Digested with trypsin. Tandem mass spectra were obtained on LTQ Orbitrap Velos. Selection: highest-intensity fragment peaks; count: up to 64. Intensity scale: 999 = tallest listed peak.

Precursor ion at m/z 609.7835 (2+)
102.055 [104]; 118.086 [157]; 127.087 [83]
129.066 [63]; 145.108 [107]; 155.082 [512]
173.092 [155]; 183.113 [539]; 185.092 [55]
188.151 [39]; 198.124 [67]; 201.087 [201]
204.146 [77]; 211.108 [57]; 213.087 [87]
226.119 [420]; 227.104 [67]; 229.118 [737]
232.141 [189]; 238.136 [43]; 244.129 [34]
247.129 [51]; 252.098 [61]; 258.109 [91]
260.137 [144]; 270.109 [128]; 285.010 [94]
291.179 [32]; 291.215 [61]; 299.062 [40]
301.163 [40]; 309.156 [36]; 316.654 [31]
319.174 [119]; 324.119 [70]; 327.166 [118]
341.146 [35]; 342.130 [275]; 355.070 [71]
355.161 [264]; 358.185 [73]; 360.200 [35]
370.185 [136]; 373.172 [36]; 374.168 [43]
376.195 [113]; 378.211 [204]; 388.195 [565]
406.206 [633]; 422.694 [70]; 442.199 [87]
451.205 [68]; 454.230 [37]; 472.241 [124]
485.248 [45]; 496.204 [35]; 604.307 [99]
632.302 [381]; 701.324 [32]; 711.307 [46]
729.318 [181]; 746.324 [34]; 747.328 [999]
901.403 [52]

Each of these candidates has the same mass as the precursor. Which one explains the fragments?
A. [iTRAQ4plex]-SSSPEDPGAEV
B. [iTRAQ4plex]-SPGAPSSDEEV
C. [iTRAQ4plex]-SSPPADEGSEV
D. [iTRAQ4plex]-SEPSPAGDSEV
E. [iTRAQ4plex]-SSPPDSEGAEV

Option A: [iTRAQ4plex]-SSSPEDPGAEV.

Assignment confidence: almost certain, 99%
What each peak is:
747.328 b6
229.118 y2-H2O
406.206 b3
388.195 b3-H2O
155.082 int(PG)
226.119 int(PGA)
632.302 b5
342.130 int(PED)
355.161 int(PGAE)
378.211 a3
201.087 int(AE)
232.141 b1
729.318 b6-H2O
118.086 y1
173.092 int(AE-CO)
270.109 int(DPG)
472.241 y5
319.174 b2
145.108 tag ion
102.055 immonium E
604.307 a5
258.109 int(GAE)
213.087 int(DP)
127.087 int(PG-CO)
204.146 a1
324.119 int(PED-H2O)
227.104 int(PE)
129.066 int(GA)
185.092 int(SP)
901.403 b8
247.129 y2
485.248 b4-H2O
301.163 b2-H2O
454.230 y5-H2O
341.146 int(DPGA)
496.204 int(PEDPG)
291.179 a2